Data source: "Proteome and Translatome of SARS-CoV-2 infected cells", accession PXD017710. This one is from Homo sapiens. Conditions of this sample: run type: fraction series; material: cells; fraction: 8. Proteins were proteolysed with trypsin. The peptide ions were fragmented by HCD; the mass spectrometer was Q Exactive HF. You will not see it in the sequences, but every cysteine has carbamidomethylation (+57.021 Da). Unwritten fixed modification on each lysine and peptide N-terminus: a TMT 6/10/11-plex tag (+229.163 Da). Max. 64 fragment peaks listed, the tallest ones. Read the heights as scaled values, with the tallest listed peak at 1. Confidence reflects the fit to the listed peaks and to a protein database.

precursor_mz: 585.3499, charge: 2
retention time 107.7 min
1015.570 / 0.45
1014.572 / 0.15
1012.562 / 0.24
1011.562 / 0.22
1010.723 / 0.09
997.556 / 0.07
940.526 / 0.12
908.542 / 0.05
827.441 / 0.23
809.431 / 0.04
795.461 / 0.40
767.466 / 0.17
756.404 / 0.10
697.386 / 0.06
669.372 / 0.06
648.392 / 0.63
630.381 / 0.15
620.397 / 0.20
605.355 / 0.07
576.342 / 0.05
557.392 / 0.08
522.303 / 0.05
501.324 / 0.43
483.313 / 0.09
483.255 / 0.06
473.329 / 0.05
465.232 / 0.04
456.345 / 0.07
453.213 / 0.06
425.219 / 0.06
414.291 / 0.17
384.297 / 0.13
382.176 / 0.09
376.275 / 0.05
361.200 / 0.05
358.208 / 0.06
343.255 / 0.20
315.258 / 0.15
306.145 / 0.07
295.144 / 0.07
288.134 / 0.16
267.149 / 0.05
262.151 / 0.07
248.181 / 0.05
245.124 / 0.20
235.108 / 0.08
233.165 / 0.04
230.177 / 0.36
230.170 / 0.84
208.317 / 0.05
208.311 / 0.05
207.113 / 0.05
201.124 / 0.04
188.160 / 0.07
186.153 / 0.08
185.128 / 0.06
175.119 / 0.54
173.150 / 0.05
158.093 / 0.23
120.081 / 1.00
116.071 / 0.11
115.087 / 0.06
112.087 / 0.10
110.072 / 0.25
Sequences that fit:
1) LASFFLSR - firm
Mass error: +3.9 ppm; Explained intensity: 68%; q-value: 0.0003; Protein match: Proline-, glutamic acid- and leucine-rich protein 1 (PELP1, Q8IZL8); Species: Homo sapiens; Measured neutral mass: 1168.685 Da
Interpreted peaks:
175.119  y1
262.151  y2
522.303  y4
669.372  y5
756.404  y6
827.441  y7
343.255  b1
414.291  b2
501.324  b3
648.392  b4
795.461  b5
908.542  b6
158.093  y1-NH3
245.124  y2-NH3
358.208  y3-NH3
809.431  y7-H2O
483.313  b3-H2O
630.381  b4-H2O
315.258  a1
473.329  a3
620.397  a4
767.466  a5
576.342  precursor-H2O(2+)
201.124  internal LS
207.113  internal SF-CO
235.108  internal SF
267.149  internal FF-CO
288.134  internal ASF-H2O
295.144  internal FF
306.145  internal ASF
382.176  internal SFF
453.213  internal ASFF
112.087  immonium R-NH3
120.081  immonium F
230.170  whole tag